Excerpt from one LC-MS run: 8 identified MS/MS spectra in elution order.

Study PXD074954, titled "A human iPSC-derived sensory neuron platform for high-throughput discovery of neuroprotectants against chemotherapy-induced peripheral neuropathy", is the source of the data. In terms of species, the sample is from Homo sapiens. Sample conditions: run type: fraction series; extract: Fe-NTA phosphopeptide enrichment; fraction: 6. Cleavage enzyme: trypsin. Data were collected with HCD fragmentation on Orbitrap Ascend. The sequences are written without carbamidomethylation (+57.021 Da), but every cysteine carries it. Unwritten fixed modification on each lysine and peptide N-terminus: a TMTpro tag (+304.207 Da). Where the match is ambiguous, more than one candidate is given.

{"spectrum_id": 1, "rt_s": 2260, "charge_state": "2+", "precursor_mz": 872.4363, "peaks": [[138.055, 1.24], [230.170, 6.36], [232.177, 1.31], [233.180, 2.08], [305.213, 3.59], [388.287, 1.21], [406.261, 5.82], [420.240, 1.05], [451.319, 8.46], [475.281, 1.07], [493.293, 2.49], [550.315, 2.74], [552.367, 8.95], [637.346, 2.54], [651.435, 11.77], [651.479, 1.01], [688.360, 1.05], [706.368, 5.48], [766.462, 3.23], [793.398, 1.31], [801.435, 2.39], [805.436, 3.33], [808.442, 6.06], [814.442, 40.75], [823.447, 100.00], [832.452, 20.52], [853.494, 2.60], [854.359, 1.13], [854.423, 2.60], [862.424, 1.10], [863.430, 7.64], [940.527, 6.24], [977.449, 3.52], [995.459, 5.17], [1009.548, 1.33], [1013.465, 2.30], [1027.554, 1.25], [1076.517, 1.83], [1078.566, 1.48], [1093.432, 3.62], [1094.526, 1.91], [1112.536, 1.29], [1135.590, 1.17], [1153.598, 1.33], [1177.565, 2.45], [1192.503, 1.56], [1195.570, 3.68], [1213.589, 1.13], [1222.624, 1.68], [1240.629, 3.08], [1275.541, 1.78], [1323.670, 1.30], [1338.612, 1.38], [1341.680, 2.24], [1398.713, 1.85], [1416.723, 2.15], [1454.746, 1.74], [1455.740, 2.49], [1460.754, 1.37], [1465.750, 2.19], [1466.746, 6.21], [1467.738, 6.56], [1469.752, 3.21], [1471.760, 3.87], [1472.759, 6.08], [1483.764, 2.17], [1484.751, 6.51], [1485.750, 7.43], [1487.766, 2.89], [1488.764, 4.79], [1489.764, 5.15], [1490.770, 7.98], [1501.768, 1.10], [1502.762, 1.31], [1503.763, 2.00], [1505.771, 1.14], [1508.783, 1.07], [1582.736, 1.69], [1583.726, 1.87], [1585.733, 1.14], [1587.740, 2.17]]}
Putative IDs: {"TSGSS[Phospho]SSDVTK": "85%", "TSGS[Phospho]SSSDVTK": "15%"}
The site of the modification is ambiguous.
Bond coverage: 10 of 10
Source protein: Cytospin-B (SPECC1, Q5M775)
Species: Homo sapiens
Measured neutral mass: 1742.858 Da
Fragment matches under the best match:
| m/z | ion |
|---|---|
| 823.447 | parent-H3PO4^2 |
| 651.435 | y3 |
| 552.367 | y2 |
| 451.319 | y1 |
| 863.430 | parent-H2O^2 |
| 940.527 | y6 |
| 406.261 | b1 |
| 706.368 | b5-H3PO4 |
| 995.459 | b8-H3PO4 |
| 1195.570 | b10-H3PO4 |
| 1093.432 | b8 |
| 305.213 | tag ion |
| 766.462 | y4 |
| 1240.629 | y10-H3PO4 |
| 550.315 | b3 |
| 853.494 | y5 |
| 637.346 | b4 |
| 493.293 | b2 |
| 1094.526 | b9-H3PO4 |
| 1275.541 | b10-H2O |
| 1192.503 | b9 |
| 1338.612 | y10 |
| 1153.598 | y9-H3PO4 |
| 1009.548 | y7-H3PO4 |
| 793.398 | b6-H3PO4 |
| 475.281 | b2-H2O |

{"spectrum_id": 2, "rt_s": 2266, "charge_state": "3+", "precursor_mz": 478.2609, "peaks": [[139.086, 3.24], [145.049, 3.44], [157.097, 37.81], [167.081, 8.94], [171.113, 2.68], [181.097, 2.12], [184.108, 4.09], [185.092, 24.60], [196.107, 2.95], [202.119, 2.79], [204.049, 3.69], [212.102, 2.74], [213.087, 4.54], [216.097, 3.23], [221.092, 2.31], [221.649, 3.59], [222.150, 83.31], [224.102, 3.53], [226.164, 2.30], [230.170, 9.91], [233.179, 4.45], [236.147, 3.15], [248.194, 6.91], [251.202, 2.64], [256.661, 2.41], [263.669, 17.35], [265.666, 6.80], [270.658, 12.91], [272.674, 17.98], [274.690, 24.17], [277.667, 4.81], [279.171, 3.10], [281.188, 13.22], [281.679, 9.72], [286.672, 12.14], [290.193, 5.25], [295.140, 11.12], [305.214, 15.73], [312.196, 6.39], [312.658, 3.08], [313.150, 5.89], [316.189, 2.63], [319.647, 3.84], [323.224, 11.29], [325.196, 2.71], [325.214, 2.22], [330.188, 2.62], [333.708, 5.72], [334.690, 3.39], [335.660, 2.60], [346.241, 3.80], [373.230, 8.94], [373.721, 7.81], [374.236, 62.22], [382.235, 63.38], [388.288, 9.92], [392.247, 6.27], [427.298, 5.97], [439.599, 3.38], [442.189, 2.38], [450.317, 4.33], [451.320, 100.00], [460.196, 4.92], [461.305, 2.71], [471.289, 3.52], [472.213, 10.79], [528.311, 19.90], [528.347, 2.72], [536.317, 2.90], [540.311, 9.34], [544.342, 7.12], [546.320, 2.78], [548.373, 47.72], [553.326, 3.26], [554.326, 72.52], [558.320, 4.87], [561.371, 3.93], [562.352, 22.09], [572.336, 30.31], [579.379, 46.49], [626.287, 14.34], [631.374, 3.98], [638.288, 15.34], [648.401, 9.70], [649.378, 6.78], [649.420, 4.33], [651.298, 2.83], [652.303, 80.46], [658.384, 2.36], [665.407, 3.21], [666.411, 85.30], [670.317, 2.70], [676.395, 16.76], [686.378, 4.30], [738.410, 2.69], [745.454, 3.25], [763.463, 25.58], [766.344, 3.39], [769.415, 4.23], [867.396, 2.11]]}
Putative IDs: {"S[Phospho]PTPSQK": "99%"}
Bond coverage: 5 of 6
Source protein: E3 ubiquitin-protein ligase PDZRN3 (PDZRN3, Q9UPQ7)
Species: Homo sapiens
Measured neutral mass: 1431.761 Da
Fragment matches:
| m/z | ion |
|---|---|
| 451.320 | y1 |
| 666.411 | y3 |
| 652.303 | b3-H2O |
| 382.235 | y4^2 |
| 579.379 | y2 |
| 157.097 | internal PS-CO |
| 572.336 | b3-H3PO4 |
| 763.463 | y4 |
| 185.092 | internal PS |
| 562.352 | y2-NH3 |
| 305.214 | tag ion |
| 295.140 | internal PSQ-H2O |
| 472.213 | b1 |
| 281.679 | y2-NH3^2 |
| 648.401 | y3-H2O |
| 167.081 | internal PS-H2O |
| 373.230 | y4-H2O^2 |
| 373.721 | y4-NH3^2 |
| 649.378 | y3-NH3 |
| 313.150 | internal PSQ |
| 333.708 | y3^2 |
| 290.193 | y2^2 |
| 561.371 | y2-H2O |
| 471.289 | b2-H3PO4 |
| 745.454 | y4-H2O |
| 216.097 | internal SQ |
| 325.196 | y3-NH3^2 |
| 670.317 | b3 |
| 226.164 | y1^2 |

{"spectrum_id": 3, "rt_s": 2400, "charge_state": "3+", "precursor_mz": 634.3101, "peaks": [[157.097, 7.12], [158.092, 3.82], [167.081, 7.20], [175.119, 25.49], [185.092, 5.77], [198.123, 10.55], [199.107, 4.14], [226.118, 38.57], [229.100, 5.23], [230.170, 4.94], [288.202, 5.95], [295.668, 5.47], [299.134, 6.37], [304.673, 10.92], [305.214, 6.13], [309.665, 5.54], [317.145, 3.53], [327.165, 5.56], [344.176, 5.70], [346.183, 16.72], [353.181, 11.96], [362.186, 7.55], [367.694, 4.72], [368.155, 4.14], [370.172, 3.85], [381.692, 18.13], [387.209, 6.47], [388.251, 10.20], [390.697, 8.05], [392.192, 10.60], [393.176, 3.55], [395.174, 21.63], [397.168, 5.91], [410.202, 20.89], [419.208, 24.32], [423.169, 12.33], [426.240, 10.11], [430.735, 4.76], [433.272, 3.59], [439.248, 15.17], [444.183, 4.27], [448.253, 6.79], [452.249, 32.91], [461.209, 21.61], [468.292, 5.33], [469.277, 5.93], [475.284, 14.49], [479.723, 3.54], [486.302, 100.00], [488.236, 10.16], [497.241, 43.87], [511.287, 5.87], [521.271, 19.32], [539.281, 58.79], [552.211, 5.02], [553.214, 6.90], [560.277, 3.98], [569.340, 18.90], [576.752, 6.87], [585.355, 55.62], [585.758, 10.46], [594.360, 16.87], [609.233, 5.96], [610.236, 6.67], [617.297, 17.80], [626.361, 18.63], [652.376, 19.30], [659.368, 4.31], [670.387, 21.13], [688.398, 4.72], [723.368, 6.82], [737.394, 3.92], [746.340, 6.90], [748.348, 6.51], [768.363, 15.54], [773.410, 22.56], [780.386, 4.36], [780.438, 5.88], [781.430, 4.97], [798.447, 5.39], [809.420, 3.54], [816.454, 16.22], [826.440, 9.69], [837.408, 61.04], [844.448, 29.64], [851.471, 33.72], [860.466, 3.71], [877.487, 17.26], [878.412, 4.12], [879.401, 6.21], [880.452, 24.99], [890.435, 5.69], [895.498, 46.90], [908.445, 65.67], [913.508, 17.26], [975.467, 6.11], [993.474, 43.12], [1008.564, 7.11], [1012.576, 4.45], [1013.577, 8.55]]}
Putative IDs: {"M[Oxidation]SPSGGAPQTT[Phospho]PTLR": "98%"}
Bond coverage: 10 of 14
Source protein: Uncharacterized protein KIAA1671 (KIAA1671, Q9BY89)
Species: Homo sapiens
Measured neutral mass: 1899.908 Da
Fragment matches:
| m/z | ion |
|---|---|
| 486.302 | y4 |
| 908.445 | b7 |
| 837.408 | b6 |
| 539.281 | b2 |
| 895.498 | y8-H3PO4 |
| 497.241 | y8^2 |
| 993.474 | y8 |
| 226.118 | internal PQ |
| 452.249 | b1 |
| 844.448 | b7-CH4SO |
| 175.119 | y1 |
| 880.452 | a7 |
| 773.410 | b6-CH4SO |
| 670.387 | y6-H3PO4 |
| 521.271 | b2-H2O |
| 569.340 | y5-H3PO4 |
| 768.363 | y6 |
| 475.284 | b2-CH4SO |
| 198.123 | internal PQ-CO |
| 488.236 | y8-H2O^2 |
| 167.081 | internal SP-H2O |
| 157.097 | internal SP-CO |
| 723.368 | b4 |
| 448.253 | y8-H3PO4^2 |
| 299.134 | internal PSGG |
| 879.401 | y7-NH3 |
| 305.214 | tag ion |
| 975.467 | y8-H2O |
| 288.202 | y2 |
| 469.277 | y4-NH3 |
| 511.287 | a2 |
| 185.092 | internal SP |
| 890.435 | b7-H2O |
| 327.165 | internal PQT |
| 798.447 | y7-H3PO4 |
| 468.292 | y4-H2O |
| 780.386 | b5 |
| 659.368 | b4-CH4SO |
| 199.107 | internal PT |
| 878.412 | y7-H2O |
| 370.172 | internal PSGGA |
| 158.092 | y1-NH3 |

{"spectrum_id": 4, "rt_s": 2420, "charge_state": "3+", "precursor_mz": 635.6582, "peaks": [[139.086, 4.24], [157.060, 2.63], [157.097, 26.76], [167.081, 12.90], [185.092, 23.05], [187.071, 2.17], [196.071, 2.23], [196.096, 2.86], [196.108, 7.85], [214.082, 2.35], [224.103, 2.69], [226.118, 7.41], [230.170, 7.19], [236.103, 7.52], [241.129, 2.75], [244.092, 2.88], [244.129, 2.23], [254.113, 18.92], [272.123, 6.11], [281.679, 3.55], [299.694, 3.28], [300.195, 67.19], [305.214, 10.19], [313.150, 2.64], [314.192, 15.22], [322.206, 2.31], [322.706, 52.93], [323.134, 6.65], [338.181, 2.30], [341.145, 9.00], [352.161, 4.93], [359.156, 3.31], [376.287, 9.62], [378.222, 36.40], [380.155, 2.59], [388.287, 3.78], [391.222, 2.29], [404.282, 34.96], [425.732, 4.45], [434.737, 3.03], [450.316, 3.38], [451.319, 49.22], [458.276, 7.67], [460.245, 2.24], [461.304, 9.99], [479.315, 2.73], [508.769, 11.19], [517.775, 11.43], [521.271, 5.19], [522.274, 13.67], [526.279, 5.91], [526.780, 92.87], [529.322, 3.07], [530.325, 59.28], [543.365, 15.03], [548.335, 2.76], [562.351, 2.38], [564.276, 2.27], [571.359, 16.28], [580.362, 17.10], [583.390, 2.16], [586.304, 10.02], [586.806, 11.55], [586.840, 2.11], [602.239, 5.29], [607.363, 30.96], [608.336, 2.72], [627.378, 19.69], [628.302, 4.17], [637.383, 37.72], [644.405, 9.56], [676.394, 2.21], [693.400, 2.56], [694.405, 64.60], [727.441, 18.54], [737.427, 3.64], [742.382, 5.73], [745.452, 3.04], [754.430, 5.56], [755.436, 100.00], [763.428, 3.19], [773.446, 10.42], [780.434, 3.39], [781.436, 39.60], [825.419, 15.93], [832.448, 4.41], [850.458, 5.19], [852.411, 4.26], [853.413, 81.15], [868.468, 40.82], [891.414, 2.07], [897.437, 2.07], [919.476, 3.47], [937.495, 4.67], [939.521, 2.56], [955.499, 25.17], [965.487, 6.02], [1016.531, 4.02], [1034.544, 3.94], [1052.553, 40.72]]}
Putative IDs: {"VGS[Phospho]PQPSSSGGEK": "99%"}
Bond coverage: 11 of 12
Source protein: ATP-dependent DNA helicase Q4 (RECQL4, O94761)
Species: Homo sapiens
Measured neutral mass: 1903.953 Da
Fragment matches:
| m/z | ion |
|---|---|
| 755.436 | b5-H3PO4 |
| 526.780 | y8^2 |
| 853.413 | b5 |
| 694.405 | y4 |
| 530.325 | b3-H3PO4 |
| 451.319 | y1 |
| 868.468 | y6 |
| 1052.553 | y8 |
| 781.436 | y5 |
| 637.383 | y3 |
| 404.282 | b1 |
| 157.097 | internal PS-CO |
| 955.499 | y7 |
| 185.092 | internal PS |
| 627.378 | b4-H3PO4 |
| 254.113 | internal PSS-H2O |
| 580.362 | y2 |
| 825.419 | a5 |
| 167.081 | internal PS-H2O |
| 517.775 | y8-H2O^2 |
| 305.214 | tag ion |
| 461.304 | b2 |
| 376.287 | a1 |
| 226.118 | internal PQ |
| 272.123 | internal PSS |
| 850.458 | y6-H2O |
| 937.495 | y7-H2O |
| 425.732 | y6-H2O^2 |
| 628.302 | b3 |
| 1034.544 | y8-H2O |
| 281.679 | y2-H2O^2 |
| 359.156 | internal PSSS |
| 763.428 | y5-H2O |
| 434.737 | y6^2 |
| 244.092 | internal GGE |
| 313.150 | internal QPS |
| 939.521 | b7-H3PO4 |
| 562.351 | y2-H2O |
| 391.222 | y5^2 |
| 676.394 | y4-H2O |
| 187.071 | internal GE |

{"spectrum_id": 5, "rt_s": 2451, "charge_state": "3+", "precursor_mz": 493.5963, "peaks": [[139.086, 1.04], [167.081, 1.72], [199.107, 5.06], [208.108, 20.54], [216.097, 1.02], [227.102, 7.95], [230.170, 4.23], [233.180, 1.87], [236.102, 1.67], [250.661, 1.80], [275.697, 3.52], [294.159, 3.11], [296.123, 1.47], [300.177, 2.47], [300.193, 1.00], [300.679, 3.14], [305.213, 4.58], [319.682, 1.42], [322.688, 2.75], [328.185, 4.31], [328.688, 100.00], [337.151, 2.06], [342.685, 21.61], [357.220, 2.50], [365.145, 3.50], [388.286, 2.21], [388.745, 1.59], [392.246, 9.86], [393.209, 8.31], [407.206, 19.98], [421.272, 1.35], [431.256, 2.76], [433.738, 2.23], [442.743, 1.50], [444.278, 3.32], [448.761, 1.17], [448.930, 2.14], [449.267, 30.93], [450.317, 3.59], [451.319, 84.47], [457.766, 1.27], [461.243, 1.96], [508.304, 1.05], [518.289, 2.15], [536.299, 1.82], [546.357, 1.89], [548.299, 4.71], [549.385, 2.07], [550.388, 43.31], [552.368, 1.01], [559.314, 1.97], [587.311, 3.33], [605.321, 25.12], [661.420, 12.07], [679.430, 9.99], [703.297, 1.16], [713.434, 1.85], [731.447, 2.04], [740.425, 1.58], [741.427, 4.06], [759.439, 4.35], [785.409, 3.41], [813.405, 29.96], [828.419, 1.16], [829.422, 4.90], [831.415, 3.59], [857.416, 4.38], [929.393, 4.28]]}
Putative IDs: {"SGSS[Phospho]PEVK": "98%"}
Bond coverage: 7 of 7
Source protein: Serine/arginine repetitive matrix protein 2 (SRRM2, Q9UQ35)
Species: Homo sapiens
Measured neutral mass: 1477.767 Da
Fragment matches:
| m/z | ion |
|---|---|
| 451.319 | y1 |
| 550.388 | y2 |
| 449.267 | b2 |
| 605.321 | b4-H3PO4 |
| 661.420 | y3-H2O |
| 679.430 | y3 |
| 392.246 | b1 |
| 227.102 | internal PE |
| 199.107 | internal PE-CO |
| 305.213 | tag ion |
| 929.393 | b6 |
| 831.415 | b6-H3PO4 |
| 275.697 | y2^2 |
| 431.256 | b2-H2O |
| 518.289 | b3-H2O |
| 536.299 | b3 |
| 388.745 | y4^2 |
| 421.272 | a2 |
| 703.297 | b4 |
| 508.304 | a3 |

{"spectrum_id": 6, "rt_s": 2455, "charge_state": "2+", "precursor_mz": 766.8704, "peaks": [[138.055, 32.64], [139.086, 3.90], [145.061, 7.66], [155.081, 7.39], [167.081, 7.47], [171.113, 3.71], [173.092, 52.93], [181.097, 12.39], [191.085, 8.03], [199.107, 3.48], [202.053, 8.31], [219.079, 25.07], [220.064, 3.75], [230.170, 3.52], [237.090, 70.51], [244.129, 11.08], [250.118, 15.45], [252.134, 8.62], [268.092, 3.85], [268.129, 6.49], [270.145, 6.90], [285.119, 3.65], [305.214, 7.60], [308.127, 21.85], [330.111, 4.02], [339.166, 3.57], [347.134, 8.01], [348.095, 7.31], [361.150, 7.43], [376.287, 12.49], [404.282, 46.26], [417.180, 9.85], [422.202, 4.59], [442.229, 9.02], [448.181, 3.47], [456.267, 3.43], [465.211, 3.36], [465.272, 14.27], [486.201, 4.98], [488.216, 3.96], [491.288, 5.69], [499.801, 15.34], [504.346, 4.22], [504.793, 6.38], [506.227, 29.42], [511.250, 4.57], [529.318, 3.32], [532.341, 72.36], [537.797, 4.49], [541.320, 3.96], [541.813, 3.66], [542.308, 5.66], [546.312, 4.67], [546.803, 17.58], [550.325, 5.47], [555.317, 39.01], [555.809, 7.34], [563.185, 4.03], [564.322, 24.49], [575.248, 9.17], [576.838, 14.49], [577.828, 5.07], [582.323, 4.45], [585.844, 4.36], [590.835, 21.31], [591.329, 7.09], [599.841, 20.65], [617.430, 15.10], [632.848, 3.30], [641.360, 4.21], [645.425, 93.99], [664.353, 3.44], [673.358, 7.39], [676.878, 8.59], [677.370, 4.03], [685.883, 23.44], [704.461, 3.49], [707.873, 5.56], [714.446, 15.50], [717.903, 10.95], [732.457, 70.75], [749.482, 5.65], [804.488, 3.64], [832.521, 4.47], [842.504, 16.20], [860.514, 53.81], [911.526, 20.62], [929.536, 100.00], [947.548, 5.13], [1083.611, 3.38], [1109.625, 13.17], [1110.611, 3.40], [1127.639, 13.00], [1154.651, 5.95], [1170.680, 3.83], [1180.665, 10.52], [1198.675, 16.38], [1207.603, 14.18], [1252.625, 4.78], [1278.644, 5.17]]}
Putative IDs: {"VQISQS[Phospho]PTAM[Oxidation]A": "99%"}
Bond coverage: 8 of 10
Source protein: Ephrin type-B receptor 1 (EPHB1, P54762)
Species: Homo sapiens
Measured neutral mass: 1531.726 Da
Fragment matches:
| m/z | ion |
|---|---|
| 929.536 | b6-H3PO4 |
| 645.425 | b3 |
| 532.341 | b2 |
| 732.457 | b4 |
| 237.090 | y2 |
| 860.514 | b5 |
| 173.092 | y2-CH4SO |
| 404.282 | b1 |
| 506.227 | y5 |
| 219.079 | y2-H2O |
| 308.127 | y3 |
| 1198.675 | b9-H3PO4 |
| 842.504 | b5-H2O |
| 714.446 | b4-H2O |
| 617.430 | a3 |
| 1207.603 | b8-H2O |
| 1127.639 | b8-H3PO4 |
| 376.287 | a1 |
| 181.097 | internal PT-H2O |
| 244.129 | y3-CH4SO |
| 417.180 | internal PTAM[Oxidation] |
| 575.248 | y6-H3PO4 |
| 442.229 | y5-CH4SO |
| 252.134 | internal PTA-H2O |
| 305.214 | tag ion |
| 270.145 | internal PTA |
| 1278.644 | b9-H2O |
| 832.521 | a5 |
| 504.346 | a2 |
| 488.216 | y5-H2O |
| 171.113 | internal PT-CO |
| 704.461 | a4 |
| 199.107 | internal PT |

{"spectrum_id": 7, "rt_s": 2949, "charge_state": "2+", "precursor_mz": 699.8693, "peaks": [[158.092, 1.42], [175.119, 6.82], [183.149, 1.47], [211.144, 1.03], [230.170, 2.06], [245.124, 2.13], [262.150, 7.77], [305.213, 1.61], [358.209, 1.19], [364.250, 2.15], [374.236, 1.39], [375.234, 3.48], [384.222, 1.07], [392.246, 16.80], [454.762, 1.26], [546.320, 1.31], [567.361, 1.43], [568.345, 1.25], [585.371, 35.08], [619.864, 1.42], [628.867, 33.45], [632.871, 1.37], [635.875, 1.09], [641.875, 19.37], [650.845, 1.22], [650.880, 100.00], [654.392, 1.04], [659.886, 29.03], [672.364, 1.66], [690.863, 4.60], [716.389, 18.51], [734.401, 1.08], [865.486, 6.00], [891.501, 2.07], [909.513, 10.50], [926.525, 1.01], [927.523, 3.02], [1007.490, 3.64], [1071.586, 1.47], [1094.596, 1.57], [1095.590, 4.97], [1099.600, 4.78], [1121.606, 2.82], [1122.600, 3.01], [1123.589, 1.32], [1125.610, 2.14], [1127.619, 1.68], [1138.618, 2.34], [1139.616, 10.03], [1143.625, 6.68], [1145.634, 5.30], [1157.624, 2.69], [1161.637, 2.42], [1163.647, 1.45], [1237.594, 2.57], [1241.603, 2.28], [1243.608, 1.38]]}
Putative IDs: {"SPGTS[Phospho]PLLSR": "98%"}
Bond coverage: 6 of 9
Source protein: La-related protein 6 (LARP6, Q9BRS8)
Species: Homo sapiens
Measured neutral mass: 1397.724 Da
Fragment matches:
| m/z | ion |
|---|---|
| 650.880 | parent-H3PO4^2 |
| 585.371 | y5 |
| 716.389 | b5-H3PO4 |
| 392.246 | b1 |
| 909.513 | y9-H3PO4 |
| 262.150 | y2 |
| 175.119 | y1 |
| 690.863 | parent-H2O^2 |
| 1007.490 | y9 |
| 375.234 | y3 |
| 364.250 | a1 |
| 245.124 | y2-NH3 |
| 305.213 | tag ion |
| 183.149 | internal PL-CO |
| 567.361 | y5-H2O |
| 158.092 | y1-NH3 |
| 546.320 | b3 |
| 568.345 | y5-NH3 |
| 358.209 | y3-NH3 |
| 654.392 | y6-H3PO4 |
| 211.144 | internal PL |
| 926.525 | b7-H3PO4 |

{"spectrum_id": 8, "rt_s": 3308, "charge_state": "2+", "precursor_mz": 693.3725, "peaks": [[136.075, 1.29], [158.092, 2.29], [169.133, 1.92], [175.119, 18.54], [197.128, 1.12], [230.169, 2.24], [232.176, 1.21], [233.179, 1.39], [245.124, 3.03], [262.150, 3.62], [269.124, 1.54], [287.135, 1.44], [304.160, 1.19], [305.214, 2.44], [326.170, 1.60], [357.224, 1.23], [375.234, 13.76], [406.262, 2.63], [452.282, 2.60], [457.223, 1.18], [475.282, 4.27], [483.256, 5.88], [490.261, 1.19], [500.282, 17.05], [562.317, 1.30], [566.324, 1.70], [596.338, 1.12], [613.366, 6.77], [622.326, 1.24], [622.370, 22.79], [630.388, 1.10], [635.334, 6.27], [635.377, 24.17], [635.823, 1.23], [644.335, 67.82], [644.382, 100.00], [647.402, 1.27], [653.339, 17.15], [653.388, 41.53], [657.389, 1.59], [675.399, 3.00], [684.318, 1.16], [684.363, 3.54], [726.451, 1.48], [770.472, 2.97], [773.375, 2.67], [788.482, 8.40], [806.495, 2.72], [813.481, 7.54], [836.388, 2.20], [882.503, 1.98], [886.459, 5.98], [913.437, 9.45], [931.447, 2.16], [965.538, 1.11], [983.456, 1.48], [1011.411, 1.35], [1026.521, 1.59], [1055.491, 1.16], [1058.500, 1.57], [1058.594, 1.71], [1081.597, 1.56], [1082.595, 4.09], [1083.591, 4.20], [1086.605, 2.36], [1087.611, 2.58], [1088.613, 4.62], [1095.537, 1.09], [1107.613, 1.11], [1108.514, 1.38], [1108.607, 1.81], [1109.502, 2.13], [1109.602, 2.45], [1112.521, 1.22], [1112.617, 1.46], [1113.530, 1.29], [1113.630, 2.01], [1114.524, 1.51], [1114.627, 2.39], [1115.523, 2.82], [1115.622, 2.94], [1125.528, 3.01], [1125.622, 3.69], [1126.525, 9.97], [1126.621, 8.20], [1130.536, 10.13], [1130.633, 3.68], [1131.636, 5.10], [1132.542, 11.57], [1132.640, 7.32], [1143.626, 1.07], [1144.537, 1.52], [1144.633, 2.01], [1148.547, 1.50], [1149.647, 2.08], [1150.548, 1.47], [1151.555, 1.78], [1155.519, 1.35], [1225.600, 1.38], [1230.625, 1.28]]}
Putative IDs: {"TS[Phospho]SIIPVER": "90%", "TSS[Phospho]IIPVER": "5%"}
The site of the modification is ambiguous.
Bond coverage: 7 of 8
Source protein: Receptor-type tyrosine-protein phosphatase zeta (PTPRZ1, P23471)
Species: Homo sapiens
Measured neutral mass: 1384.730 Da
Fragment matches under the best match:
| m/z | ion |
|---|---|
| 644.382 | parent-H3PO4^2 |
| 175.119 | y1 |
| 500.282 | y4 |
| 788.482 | b5-H3PO4 |
| 813.481 | y7 |
| 613.366 | y5 |
| 886.459 | b5 |
| 483.256 | y4-NH3 |
| 475.282 | b2-H3PO4 |
| 684.363 | parent-H2O^2 |
| 675.399 | b4-H3PO4 |
| 773.375 | b4 |
| 406.262 | b1 |
| 305.214 | tag ion |
| 158.092 | y1-NH3 |
| 882.503 | y8-H3PO4 |
| 326.170 | internal PVE |
| 726.451 | y6 |
| 287.135 | y2-NH3 |
| 562.317 | b3-H3PO4 |
| 304.160 | y2 |
| 596.338 | y5-NH3 |